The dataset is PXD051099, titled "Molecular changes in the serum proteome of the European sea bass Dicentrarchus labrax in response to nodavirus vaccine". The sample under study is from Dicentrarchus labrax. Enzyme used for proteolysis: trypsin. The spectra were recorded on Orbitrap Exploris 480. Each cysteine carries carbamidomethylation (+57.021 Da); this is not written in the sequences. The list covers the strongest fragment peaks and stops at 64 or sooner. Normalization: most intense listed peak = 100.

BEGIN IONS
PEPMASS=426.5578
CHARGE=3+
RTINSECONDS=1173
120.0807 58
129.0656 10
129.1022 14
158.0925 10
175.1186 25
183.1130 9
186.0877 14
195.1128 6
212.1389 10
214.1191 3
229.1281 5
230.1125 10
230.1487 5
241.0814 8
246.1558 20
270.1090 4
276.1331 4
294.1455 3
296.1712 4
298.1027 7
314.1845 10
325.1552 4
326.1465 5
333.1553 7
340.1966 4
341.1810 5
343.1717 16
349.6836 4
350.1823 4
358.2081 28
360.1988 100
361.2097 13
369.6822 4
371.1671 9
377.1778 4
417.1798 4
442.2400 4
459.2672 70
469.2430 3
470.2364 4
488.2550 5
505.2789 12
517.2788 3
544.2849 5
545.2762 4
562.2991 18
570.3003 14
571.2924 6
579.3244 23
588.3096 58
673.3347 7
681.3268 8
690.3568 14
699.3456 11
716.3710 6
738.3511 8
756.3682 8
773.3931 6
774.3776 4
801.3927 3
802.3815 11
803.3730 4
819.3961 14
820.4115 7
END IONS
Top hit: K[+14.0157]SQFGQEVNAR
Posterior probability: 65%
Close rivals: something else [35%]
Assigned peaks:
- y1 +R, 175.1186
- y2 +A, 246.1558
- y3 +N, 360.1988
- y4 +V, 459.2672
- y5 +E, 588.3096
- y6 +Q, 716.3710
- y7 +G, 773.3931
- b2 +K[+14.0157]S, 230.1487
- b3 +Q, 358.2081
- b4 +F, 505.2789
- b5 +G, 562.2991
- b6 +Q, 690.3568
- b7 +E, 819.3961
- y1-NH3, 158.0925
- y2-NH3, 229.1281
- y3-NH3, 343.1717
- y4-NH3, 442.2400
- y5-H2O, 570.3003
- y6-NH3, 699.3456
- y6-H2O^2, 349.6836
- y7-NH3, 756.3682
- b2-H2O, 212.1389
- b3-H2O, 340.1966
- b3-NH3, 341.1810
- b4-NH3, 488.2550
- b5-H2O, 544.2849
- b5-NH3, 545.2762
- b6-NH3, 673.3347
- b7-H2O, 801.3927
- int(GQ), 186.0877
- int(VN), 214.1191
- int(QF), 276.1331
- int(QFG), 333.1553
- imm. F, 120.0807